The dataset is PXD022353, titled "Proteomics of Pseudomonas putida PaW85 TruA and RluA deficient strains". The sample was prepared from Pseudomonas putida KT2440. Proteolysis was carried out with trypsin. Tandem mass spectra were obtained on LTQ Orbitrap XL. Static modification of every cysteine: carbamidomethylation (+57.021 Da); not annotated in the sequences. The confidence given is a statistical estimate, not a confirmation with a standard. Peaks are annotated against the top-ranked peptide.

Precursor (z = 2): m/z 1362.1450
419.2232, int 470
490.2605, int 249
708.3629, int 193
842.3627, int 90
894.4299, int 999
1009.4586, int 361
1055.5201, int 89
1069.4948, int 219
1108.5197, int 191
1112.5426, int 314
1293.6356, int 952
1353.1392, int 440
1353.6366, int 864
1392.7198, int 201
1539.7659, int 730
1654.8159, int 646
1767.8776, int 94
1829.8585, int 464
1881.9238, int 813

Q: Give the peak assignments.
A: 419.22 = y5 | 490.26 = y6 | 708.36 = y8 | 894.43 = y10 | 1009.46 = y11 | 1108.52 = y12 | 1293.64 = y14 | 1392.72 = y15 | 1539.77 = y16 | 1654.82 = y17 | 1767.88 = y18 | 1881.92 = y19 | 1112.54 = y22^2 | 842.36 = b8 | 1069.49 = b10 | 1829.86 = b17 | 1353.14 = parent-H2O^2 | 1353.64 = parent-NH3^2

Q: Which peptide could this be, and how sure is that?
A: AAQNDDQVNIDFVGKVDGEAFAGGSAK
Estimated probability: 0.99
Other contenders: -

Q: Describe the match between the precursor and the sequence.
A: The m/z should be 1362.1490 in theory, so the error is -2.9 ppm.

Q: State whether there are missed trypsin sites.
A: The enzyme failed to cut after K15, giving a count of 1.